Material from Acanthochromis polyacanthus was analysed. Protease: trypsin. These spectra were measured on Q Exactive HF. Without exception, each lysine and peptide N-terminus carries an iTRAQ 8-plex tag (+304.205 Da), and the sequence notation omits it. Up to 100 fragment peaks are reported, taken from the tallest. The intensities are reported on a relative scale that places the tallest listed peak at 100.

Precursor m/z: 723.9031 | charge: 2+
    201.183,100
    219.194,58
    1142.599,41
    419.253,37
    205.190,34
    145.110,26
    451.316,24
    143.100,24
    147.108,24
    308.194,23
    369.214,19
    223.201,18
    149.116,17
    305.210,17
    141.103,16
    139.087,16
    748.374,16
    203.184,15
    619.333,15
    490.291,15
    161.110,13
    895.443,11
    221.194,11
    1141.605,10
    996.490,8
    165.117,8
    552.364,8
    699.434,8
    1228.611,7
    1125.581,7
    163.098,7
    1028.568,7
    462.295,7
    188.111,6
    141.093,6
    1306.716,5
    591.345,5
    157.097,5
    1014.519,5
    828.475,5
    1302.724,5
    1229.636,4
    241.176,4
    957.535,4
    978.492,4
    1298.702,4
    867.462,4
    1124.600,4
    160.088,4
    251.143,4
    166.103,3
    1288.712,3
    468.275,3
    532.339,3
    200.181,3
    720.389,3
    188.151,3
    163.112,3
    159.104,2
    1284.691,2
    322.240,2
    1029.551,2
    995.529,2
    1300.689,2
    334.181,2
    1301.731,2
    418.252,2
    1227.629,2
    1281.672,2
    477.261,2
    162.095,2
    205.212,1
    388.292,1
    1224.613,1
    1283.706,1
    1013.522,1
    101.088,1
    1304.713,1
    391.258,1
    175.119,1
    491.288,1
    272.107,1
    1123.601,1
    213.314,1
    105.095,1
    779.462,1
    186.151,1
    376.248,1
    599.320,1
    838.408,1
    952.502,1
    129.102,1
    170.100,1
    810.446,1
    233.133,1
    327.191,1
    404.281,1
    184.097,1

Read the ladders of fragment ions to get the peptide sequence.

With m/z 723.9031 and charge 2+, the precursor has a neutral mass of 1445.792 Da.

y ladder from the C-terminus, baseline water + proton = 19.018:
y1 451.316: +432.298 = K(+304.21)
y2 552.364: +101.048 = T
y3 699.434: +147.070 = F
y4 828.475: +129.041 = E
MH+ minus the last y ion: 618.32 = possibly Q + W, after taking off the terminal +304.21

b ladder, read from the N-terminal end, beginning with a proton (1.007):
b1 419.253: +418.246 = N with the terminal +304.21
b2 490.291: +71.038 = A
b3 619.333: +129.042 = E
b4 748.374: +129.041 = E
b5 895.443: +147.069 = F
b6 996.490: +101.047 = T
Step from the last b ion to MH+ less water: 432.30 = K(+304.21)

This spectrum was matched to NAEEFTK, which has a computed mass of 1445.798 Da.

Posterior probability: 99%
Fragment ions:
419.25 → b1
451.32 → y1
305.21 → intact tag
748.37 → b4
619.33 → b3
490.29 → b2
895.44 → b5
996.49 → b6
552.36 → y2
699.43 → y3
462.30 → a2
828.48 → y4
391.26 → a1